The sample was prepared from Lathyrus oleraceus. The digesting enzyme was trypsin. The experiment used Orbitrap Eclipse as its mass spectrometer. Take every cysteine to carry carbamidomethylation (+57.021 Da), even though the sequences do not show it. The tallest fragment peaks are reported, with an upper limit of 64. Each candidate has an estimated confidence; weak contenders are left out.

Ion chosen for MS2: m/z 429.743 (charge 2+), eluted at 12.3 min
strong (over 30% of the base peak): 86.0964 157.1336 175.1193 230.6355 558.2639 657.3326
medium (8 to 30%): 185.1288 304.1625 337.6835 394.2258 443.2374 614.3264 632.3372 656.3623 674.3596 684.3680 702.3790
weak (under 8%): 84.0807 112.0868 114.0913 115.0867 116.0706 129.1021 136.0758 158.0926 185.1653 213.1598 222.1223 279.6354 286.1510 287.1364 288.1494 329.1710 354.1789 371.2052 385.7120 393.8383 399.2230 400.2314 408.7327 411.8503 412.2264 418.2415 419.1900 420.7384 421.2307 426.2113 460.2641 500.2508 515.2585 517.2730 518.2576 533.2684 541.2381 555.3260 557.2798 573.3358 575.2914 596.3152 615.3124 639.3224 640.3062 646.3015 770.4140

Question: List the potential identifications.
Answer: AIVDRER
Conf.: 99%

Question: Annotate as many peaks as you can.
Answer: y1 = 175.1193 | y2 = 304.1625 | y3 = 460.2641 | y4 = 575.2914 | y4(2+) = 288.1494 | y5 = 674.3596 | y5(2+) = 337.6835 | y6(2+) = 394.2258 | b2 = 185.1288 | b4 = 399.2230 | b5 = 555.3260 | b6 = 684.3680 | y1-17 = 158.0926 | y2-18 = 286.1510 | y2-17 = 287.1364 | y3-17 = 443.2374 | y4-18 = 557.2798 | y4-17 = 558.2639 | y4-17(2+) = 279.6354 | y5-17 = 657.3326 | y5-17(2+) = 329.1710 | y6-17 = 770.4140 | y6-17(2+) = 385.7120 | a2 = 157.1336 | precursor-18(2+) = 420.7384 | precursor-17(2+) = 421.2307 | internal IV-28 = 185.1653 | internal IV = 213.1598 | internal VDR = 371.2052 | internal VDRE = 500.2508 | imm. L/I = 86.0964 | imm. R-17 = 112.0868

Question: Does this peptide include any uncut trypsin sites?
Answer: The missed-cleavage count is 1, with no cut after R5.

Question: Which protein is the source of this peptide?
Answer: ABC transporter G member 7 (KIW84_065945, A0A9D5A819, Pisum sativum), residues 599 to 605.

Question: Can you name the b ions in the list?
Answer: b2, b4, b5 and b6.